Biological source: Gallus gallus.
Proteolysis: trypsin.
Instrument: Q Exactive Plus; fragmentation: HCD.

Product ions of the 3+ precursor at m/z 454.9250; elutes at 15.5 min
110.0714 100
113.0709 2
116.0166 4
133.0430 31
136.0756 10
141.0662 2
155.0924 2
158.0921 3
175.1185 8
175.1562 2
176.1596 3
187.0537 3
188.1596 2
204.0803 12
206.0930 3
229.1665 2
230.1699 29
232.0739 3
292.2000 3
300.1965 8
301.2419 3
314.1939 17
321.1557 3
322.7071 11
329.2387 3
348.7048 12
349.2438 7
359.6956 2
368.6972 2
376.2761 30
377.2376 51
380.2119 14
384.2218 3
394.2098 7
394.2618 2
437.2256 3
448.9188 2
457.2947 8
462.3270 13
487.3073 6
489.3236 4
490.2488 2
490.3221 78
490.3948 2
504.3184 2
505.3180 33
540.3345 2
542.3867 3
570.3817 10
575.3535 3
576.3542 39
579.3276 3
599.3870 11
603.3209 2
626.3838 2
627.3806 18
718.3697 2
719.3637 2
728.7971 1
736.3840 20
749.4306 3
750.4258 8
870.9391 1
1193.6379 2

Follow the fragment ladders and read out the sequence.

Precursor record: m/z 454.9250 | charge 3+ | neutral mass 1361.753 Da.

y series | from C-terminus | start H2O + H+ (19.018):
y1 376.2761: +357.2583 = K(+229.16)
y2 505.3180: +129.0419 = E
y3 576.3542: +71.0362 = A
y4 736.3840: +160.0298 = C(+57.02)
The whole peptide (MH+) lies 626.38 above the last y ion, matching residues not identified by this step

From a start of one proton (1.007), the b ions read from the N-terminal end:
b1 377.2376: +376.2303 = F with the terminal +229.16
b2 490.3221: +113.0845 = L/I
b3 627.3806: +137.0585 = H

The match is [+229.1629]-FLHC[+57.0215]AEK[+229.1629] (calculated mass 1361.753 Da). The masses do not tell L from I, so that choice is not read from the ladders.

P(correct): 0.99
Peak labels: 110.0714 [imm H], 133.0430 [imm C(cam)], 204.0803 [internal C[+57.0215]A-CO], 230.1699 [intact tag], 232.0739 [internal C[+57.0215]A], 314.1939 [b(3)++], 349.2438 [a(1)], 368.6972 [y(4)++], 376.2761 [y(1)], 377.2376 [b(1)], 394.2098 [b(4)++], 437.2256 [y(5)++], 448.9188 [precursor-H2O+++], 462.3270 [a(2)], 487.3073 [y(2)-H2O], 490.3221 [b(2)], 505.3180 [y(2)], 576.3542 [y(3)], 599.3870 [a(3)], 627.3806 [b(3)], 718.3697 [y(4)-H2O], 719.3637 [y(4)-NH3], 736.3840 [y(4)]